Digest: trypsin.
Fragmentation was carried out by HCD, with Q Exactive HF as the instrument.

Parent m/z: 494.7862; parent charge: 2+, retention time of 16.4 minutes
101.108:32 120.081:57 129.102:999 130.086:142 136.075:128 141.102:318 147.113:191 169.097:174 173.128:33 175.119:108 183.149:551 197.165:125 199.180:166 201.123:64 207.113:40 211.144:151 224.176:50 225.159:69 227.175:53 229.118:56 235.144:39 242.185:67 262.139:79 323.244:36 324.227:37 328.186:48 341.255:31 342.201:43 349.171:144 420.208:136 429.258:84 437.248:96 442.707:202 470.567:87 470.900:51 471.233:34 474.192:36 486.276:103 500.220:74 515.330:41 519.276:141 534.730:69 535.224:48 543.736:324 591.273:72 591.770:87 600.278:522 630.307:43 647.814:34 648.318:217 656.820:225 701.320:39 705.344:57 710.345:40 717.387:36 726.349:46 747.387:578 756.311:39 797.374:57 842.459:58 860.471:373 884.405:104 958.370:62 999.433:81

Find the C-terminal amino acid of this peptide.
K = lysine.

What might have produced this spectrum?
* KLVEVASDK | 99%

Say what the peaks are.
129.102 [y_1-H2O], 747.387 [y_7], 860.471 [y_8], 648.318 [y_6], 147.113 [y_1], 349.171 [y_3], 130.086 [y_1-NH3], 519.276 [y_5], 420.208 [y_4], 486.276 [precursor-NH3 2+], 262.139 [y_2], 225.159 [b_2-NH3], 242.185 [b_2], 842.459 [b_8], 224.176 [b_2-H2O], 328.186 [internal VEV], 630.307 [y_6-H2O], 342.201 [internal LVE], 324.227 [b_3-NH3], 323.244 [b_3-H2O], 101.108 [a_1], 341.255 [b_3]

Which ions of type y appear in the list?
y1, y2, y3, y4, y5, y6, y7 and y8.

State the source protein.
Probable zinc metalloprotease EGY1, chloroplastic (EGY1, Q949Y5, Arabidopsis thaliana), residues 192 to 200; it is shared, with other genes numbering 2.